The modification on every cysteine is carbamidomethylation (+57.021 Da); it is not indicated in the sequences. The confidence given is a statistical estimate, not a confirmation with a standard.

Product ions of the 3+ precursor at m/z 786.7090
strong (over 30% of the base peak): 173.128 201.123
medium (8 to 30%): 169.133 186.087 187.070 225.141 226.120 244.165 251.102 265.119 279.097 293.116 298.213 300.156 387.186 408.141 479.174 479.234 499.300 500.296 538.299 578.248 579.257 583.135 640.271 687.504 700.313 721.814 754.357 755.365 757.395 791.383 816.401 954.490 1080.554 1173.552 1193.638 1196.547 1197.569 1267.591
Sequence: SLADYEVAEIAGGEHHSLACTK (prob. 0.90)
Chemical formula: C100H156N28O36S
Calculated mass: 2357.0958 Da
Share of listed intensity explained: 48%
From protein: Protein pim1 (MMYC01_206576, A0A175W150)
Position in protein: 454-475
Protein's organism: Madurella mycetomatis
Fragment matches:
479.23,y4
816.40,y7
1196.55,y11
1267.59,y12
755.37,y14^2
201.12,b2
387.19,b4
173.13,a2
244.17,a3
186.09,internal AGG
300.16,internal LAD
408.14,internal DYE
479.17,internal ADYE

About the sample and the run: Biological source: Madurella mycetomatis. Recorded for this sample: strain: MM55; material: mycelia; treatment: iron limitation; time: 7 days; medium: iron-deplete yeast nitrogen base with glucose and glutamine, pH 6.5; extract: SDS lysate, FASP tryptic digest. The proteins underwent trypsin digestion. The fragmentation method was HCD, and the measurements were made on Q Exactive.